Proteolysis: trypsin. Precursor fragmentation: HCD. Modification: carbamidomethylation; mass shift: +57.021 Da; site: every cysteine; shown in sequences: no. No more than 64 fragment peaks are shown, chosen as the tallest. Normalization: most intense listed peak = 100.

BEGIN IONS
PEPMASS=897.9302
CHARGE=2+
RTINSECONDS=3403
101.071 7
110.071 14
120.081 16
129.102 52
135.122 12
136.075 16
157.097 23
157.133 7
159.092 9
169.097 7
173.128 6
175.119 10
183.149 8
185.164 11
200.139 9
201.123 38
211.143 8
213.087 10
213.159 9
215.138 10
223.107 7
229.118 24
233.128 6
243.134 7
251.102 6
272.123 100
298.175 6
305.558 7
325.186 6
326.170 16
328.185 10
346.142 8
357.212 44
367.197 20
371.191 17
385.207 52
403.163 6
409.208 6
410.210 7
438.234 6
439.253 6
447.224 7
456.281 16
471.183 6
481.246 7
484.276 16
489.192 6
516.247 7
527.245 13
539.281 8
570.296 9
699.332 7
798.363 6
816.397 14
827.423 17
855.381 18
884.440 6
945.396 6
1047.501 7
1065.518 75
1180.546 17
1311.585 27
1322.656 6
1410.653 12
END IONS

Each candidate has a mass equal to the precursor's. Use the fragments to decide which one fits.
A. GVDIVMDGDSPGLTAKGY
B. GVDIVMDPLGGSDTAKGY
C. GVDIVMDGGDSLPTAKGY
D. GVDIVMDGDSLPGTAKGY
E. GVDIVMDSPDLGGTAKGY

B
Matched b and y ions stand at 11 for A, 13 for B, 11 for C, 11 for D and 11 for E.

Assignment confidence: secure, 99%
Peaks accounted for: 367.197 -> y3 | 438.234 -> y4 | 539.281 -> y5 | 798.363 -> y8 | 855.381 -> y9 | 1065.518 -> y11 | 1180.546 -> y12 | 1311.585 -> y13 | 1410.653 -> y14 | 157.097 -> b2 | 272.123 -> b3 | 385.207 -> b4 | 484.276 -> b5 | 1047.501 -> y11-H2O | 129.102 -> a2 | 357.212 -> a4 | 456.281 -> a5 | 183.149 -> int PL-CO | 185.164 -> int IV-CO | 200.139 -> int AK | 201.123 -> int DI-CO | 211.143 -> int PL | 213.087 -> int DP | 213.159 -> int IV | 229.118 -> int DI | 325.186 -> int PLGG | 326.170 -> int DPL | 328.185 -> int VDI | 346.142 -> int VMD | 527.245 -> int PLGGSD | 136.075 -> imm Y